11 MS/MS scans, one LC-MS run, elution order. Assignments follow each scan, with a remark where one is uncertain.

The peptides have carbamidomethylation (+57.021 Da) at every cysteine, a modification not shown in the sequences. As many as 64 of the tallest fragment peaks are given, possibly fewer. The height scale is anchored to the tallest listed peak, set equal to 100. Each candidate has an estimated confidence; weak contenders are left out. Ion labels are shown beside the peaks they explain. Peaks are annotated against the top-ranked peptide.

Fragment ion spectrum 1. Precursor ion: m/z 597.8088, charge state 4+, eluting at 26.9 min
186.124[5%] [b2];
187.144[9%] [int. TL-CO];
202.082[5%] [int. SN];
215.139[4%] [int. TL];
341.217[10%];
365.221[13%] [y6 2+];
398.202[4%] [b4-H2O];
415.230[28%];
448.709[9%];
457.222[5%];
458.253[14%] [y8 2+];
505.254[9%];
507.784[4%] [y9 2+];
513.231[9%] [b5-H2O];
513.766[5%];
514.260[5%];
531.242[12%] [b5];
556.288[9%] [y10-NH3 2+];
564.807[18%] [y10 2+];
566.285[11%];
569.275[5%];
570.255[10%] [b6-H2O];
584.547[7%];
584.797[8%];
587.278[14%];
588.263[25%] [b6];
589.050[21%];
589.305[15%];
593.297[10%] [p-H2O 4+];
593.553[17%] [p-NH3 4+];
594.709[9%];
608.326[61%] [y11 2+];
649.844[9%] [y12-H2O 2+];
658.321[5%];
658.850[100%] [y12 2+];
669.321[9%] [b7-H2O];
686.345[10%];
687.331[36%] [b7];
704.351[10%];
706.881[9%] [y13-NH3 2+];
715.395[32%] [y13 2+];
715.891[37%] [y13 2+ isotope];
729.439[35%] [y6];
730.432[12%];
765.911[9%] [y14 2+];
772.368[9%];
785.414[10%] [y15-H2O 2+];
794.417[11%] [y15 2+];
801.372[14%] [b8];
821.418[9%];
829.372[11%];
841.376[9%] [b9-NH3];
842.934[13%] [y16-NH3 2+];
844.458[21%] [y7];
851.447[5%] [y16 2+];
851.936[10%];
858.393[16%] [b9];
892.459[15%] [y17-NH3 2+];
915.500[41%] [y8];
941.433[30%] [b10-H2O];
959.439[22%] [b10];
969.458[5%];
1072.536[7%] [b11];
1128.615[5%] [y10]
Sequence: KGTEN[+0.9840]GVNGTLTSNVADSPRNKK (fairly high); KGTENGVN[+0.9840]GTLTSNVADSPRNKK (very low)
Localization is not certain.
Mods: deamidation on N5
Precursor error: +0.8 ppm
Source protein: Translocating chain-associated membrane protein 1 (TRAM1, Q15629)
Location: 348-370
Measured neutral mass: 2387.206 Da

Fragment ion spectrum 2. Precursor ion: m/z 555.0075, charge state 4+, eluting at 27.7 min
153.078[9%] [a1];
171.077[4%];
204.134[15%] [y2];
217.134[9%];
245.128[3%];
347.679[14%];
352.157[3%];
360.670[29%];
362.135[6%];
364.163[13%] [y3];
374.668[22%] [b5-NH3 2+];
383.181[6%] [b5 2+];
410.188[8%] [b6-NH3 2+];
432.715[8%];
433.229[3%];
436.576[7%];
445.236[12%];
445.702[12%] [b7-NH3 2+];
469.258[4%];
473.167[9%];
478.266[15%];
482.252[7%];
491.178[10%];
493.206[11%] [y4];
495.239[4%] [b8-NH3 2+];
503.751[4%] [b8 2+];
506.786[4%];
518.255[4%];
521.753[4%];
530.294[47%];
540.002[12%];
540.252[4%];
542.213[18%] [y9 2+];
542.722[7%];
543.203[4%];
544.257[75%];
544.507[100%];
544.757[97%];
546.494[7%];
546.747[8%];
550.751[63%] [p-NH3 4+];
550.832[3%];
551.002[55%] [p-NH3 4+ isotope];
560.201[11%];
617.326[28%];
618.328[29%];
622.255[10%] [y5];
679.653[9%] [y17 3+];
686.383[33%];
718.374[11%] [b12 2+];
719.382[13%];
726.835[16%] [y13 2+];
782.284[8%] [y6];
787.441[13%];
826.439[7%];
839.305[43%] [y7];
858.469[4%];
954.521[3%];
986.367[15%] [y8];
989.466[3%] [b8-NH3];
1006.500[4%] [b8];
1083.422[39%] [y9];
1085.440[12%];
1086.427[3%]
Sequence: [+43.0058]-HQRYHAAVKPFGCEECGK (high)
Mods: carbamylation on the N-terminus
Precursor error: +0.2 ppm
Source protein: Zinc finger protein 316 (ZNF316, A6NFI3)
Location: 363-380
Measured neutral mass: 2216.001 Da

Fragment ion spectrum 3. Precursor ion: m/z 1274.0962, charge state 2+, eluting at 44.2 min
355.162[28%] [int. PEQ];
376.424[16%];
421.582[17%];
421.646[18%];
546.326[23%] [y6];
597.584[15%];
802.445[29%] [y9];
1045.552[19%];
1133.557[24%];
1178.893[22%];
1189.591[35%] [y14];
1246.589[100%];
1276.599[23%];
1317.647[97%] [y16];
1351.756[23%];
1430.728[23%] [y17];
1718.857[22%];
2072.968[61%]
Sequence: NTVCPEQSEALAGGSAGDGAQAAGVTK picked at isotope +1 (low); NTVCPEQ[+0.9840]SEALAGGSAGDGAQAAGVTK (very low)
Deamidation and a 13C precursor both add about 1 Da.
Measured neutral mass: 2546.178 Da (M+1 peak)

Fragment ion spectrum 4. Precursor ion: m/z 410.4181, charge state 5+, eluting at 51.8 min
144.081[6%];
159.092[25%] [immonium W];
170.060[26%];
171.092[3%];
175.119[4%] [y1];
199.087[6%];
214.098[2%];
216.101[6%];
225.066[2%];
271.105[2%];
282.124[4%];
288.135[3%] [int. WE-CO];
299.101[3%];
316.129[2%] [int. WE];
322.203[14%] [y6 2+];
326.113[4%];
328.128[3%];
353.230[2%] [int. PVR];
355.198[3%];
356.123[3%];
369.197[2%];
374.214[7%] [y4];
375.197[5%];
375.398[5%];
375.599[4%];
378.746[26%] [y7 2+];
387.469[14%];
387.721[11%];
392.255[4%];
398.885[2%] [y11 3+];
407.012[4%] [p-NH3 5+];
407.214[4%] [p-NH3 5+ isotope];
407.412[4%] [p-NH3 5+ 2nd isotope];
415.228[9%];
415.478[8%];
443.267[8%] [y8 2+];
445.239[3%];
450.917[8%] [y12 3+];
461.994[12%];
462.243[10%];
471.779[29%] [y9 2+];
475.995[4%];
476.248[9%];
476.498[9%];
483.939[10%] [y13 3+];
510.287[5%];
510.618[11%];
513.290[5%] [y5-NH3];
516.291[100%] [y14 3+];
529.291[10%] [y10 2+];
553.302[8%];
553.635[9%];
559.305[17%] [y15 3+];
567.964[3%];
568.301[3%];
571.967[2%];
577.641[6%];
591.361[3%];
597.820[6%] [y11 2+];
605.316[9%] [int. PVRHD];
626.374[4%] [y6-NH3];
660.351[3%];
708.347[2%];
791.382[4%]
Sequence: WWEPVRHDGELLRGAAR (high)
Mods: none
Precursor error: +2.0 ppm
Source protein: Chromodomain-helicase-DNA-binding protein 8 (CHD8, Q9HCK8)
Location: 1923-1939
Measured neutral mass: 2047.054 Da

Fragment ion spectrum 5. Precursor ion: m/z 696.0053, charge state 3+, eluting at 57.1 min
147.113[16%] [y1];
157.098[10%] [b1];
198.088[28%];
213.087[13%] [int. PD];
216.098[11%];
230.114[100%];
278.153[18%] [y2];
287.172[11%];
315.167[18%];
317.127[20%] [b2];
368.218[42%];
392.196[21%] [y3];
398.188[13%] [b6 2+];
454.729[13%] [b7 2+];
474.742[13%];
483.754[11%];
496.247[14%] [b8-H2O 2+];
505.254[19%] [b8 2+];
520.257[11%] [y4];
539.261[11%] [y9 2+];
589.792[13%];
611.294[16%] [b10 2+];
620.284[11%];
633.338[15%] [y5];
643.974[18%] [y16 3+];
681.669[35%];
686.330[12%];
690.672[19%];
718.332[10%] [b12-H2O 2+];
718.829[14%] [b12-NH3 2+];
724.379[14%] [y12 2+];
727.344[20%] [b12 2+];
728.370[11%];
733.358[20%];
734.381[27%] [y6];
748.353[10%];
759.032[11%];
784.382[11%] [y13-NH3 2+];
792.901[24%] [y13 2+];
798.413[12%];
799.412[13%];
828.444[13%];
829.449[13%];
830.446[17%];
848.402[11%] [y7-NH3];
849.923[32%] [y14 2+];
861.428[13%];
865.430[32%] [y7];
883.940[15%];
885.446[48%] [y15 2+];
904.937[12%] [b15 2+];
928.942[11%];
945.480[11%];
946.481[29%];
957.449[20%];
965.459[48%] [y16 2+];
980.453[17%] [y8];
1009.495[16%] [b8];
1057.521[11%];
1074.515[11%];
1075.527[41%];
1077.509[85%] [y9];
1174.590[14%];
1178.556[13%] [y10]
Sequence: [+43.0058]-LCANHRITPDMTLQNMK (high)
Mods: carbamylation on the N-terminus
Precursor error: +1.1 ppm
Source protein: E3 SUMO-protein ligase RanBP2 (RANBP2, P49792)
Location: 2380-2396
Measured neutral mass: 2084.994 Da

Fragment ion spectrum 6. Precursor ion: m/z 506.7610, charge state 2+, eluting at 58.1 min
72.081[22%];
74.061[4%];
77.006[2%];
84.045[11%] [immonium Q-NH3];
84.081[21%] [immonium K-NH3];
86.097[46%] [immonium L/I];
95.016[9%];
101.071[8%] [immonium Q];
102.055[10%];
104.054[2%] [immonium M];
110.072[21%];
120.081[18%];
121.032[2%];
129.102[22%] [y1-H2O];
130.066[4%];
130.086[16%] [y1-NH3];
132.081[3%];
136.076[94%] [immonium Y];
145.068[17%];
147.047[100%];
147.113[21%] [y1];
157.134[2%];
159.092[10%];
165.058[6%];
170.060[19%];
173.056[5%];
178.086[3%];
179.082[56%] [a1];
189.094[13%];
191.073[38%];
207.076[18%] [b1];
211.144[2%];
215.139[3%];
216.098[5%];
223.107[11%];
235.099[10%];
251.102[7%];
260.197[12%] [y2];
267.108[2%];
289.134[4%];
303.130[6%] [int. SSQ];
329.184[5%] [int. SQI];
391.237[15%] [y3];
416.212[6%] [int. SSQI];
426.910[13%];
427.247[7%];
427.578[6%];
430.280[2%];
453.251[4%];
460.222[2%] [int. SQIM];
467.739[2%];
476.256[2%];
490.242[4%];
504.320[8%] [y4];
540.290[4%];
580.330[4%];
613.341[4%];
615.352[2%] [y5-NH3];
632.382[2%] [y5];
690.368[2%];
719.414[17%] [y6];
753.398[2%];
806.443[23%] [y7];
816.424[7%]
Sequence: [+43.0058]-YSSQIMLK (high)
Mods: carbamylation on the N-terminus
Precursor error: +1.5 ppm
Source protein: Zinc finger protein 800 (ZNF800, Q2TB10)
Location: 368-375
Measured neutral mass: 1011.507 Da

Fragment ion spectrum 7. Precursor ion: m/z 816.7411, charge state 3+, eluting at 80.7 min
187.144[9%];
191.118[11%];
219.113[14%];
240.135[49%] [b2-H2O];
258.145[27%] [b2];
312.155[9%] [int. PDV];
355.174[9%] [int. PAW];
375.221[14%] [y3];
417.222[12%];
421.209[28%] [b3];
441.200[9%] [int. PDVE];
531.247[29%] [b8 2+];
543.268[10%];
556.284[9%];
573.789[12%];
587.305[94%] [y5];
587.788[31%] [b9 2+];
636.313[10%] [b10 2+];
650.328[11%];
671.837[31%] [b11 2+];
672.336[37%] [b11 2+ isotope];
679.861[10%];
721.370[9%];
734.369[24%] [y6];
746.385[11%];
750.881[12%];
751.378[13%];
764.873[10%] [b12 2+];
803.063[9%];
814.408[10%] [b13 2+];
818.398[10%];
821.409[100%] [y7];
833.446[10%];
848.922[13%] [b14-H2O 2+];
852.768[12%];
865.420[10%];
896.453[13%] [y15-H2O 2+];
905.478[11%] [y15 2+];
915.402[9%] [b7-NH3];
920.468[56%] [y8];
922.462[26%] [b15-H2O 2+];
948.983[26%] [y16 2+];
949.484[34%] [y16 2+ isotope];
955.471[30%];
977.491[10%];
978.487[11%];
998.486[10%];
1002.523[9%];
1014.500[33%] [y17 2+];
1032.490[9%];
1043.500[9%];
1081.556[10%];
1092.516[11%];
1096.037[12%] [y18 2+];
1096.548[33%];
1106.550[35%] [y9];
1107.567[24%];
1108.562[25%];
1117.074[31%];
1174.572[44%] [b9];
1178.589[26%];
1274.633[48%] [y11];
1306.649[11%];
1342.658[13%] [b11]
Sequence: [+43.0058]-TLYMSHRELPAWVSFPDVEK (high)
Mods: carbamylation on the N-terminus
Precursor error: +2.9 ppm
Source protein: Extended synaptotagmin-1 (ESYT1, Q9BSJ8)
Location: 119-138
Measured neutral mass: 2447.201 Da

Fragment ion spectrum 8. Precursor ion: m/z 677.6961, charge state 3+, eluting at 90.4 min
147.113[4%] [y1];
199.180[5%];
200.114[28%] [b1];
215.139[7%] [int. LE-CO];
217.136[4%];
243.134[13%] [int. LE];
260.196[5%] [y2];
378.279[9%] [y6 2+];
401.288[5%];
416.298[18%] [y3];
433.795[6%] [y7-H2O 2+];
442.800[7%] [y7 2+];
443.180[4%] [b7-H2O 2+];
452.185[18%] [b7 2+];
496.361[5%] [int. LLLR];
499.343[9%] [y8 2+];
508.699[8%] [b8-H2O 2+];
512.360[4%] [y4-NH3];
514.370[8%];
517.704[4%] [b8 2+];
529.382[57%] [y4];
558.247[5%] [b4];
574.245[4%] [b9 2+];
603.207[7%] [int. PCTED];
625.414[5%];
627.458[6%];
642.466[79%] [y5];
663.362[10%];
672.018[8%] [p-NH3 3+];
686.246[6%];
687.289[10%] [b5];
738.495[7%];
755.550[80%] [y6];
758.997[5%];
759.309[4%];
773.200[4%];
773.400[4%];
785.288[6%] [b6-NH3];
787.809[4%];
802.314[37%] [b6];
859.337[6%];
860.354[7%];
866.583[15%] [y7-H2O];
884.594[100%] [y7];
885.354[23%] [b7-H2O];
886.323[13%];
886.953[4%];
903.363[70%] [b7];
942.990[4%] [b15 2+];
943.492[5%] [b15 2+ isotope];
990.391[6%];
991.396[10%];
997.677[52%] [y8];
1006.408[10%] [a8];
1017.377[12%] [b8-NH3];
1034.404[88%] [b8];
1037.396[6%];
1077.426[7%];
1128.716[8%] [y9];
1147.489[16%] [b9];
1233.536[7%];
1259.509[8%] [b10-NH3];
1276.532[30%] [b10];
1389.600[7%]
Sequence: [+43.0058]-RPCTEDTMLELLLRLK (high)
Mods: carbamylation on the N-terminus
Precursor error: +0.6 ppm
Source protein: Zinc finger protein Rlf (RLF, Q13129)
Location: 1053-1068
Measured neutral mass: 2030.066 Da

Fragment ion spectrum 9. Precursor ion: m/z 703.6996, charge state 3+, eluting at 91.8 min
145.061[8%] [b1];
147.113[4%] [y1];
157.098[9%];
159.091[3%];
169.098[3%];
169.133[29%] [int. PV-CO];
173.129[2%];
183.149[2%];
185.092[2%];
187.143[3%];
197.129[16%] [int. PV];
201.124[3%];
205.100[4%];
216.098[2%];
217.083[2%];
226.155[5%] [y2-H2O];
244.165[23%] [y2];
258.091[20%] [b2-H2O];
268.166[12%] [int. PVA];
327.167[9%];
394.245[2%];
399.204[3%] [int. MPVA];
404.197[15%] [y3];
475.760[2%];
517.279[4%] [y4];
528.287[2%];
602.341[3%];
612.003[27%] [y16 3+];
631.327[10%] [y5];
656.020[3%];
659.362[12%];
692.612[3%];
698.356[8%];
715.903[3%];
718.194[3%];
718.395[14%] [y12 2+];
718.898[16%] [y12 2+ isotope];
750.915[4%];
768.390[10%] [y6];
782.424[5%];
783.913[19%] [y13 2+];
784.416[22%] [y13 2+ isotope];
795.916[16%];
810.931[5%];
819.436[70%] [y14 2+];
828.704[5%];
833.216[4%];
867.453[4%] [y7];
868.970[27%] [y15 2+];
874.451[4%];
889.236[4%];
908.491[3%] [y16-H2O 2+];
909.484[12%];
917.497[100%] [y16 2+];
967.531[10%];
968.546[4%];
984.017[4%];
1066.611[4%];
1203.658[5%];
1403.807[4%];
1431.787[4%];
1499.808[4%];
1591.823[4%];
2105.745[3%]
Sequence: [+43.0058]-TMPVAMALLRDVHNLCPK (high)
Mods: carbamylation on the N-terminus
Precursor error: +3.6 ppm
Source protein: Transcription initiation factor TFIID subunit 2 (TAF2, Q6P1X5)
Location: 752-769
Measured neutral mass: 2108.077 Da

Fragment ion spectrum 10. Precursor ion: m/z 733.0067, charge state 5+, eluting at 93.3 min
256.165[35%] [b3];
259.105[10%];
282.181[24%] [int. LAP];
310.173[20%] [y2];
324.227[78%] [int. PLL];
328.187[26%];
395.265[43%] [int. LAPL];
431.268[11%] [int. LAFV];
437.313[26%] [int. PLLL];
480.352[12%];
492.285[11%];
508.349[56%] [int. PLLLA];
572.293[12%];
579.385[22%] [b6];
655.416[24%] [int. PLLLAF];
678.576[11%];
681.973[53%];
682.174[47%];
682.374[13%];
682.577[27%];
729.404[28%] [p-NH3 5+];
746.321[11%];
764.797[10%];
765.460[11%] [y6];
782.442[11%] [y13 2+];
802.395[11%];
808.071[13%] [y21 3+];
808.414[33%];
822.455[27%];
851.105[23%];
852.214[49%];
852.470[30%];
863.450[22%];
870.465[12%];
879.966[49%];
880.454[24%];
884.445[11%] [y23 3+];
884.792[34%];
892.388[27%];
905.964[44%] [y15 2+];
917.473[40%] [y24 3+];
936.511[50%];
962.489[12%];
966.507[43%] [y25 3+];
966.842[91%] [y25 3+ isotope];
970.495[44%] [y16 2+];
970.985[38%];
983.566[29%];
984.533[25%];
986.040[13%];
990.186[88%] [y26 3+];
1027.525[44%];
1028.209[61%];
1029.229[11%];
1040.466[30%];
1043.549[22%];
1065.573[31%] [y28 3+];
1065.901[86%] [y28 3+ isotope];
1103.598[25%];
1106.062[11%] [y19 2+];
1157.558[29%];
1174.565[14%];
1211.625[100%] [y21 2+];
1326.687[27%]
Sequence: ALAPLLLAFVTKPNSALESCSFARHSLLQTLYK picked at isotope +1 (fairly high)
Mods: only the fixed ones
Source protein: Ran GTPase-activating protein 1 (RANGAP1, P46060)
Location: 554-586
Measured neutral mass: 3659.997 Da (M+1 peak)

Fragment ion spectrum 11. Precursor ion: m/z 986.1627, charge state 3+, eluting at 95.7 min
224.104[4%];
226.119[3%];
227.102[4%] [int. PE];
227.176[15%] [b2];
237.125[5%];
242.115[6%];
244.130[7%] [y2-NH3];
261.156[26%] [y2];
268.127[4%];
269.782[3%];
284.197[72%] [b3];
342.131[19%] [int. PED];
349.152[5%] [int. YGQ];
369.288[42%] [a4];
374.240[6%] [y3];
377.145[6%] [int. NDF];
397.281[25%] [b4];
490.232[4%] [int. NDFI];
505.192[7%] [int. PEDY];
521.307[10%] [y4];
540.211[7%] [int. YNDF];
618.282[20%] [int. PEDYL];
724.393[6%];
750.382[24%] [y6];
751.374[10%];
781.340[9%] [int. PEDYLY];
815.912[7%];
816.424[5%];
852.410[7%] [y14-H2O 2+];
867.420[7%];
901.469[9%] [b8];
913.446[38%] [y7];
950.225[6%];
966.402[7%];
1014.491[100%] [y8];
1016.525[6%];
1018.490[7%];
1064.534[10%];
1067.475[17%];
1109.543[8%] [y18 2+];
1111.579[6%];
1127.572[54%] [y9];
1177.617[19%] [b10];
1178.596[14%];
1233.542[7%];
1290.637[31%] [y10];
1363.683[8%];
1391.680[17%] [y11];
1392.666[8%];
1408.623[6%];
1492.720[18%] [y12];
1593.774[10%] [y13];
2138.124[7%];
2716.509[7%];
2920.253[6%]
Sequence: LLGLPEDYLYGQTTTYLTYNDFINK picked at isotope +1 (fairly high)
Mods: none
Source protein: DNA topoisomerase 2-alpha (TOP2A, P11388)
Location: 677-701
Measured neutral mass: 2955.466 Da (M+1 peak)

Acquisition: The sample under study is from Homo sapiens. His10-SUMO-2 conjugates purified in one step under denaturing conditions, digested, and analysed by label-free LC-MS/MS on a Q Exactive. The sample: strain: U2OS; treatment: hydroxyurea; time: 2 h; extract: His10-SUMO-2 conjugate purification (denaturing). Proteolytic enzyme: trypsin. Spectra were acquired by HCD fragmentation.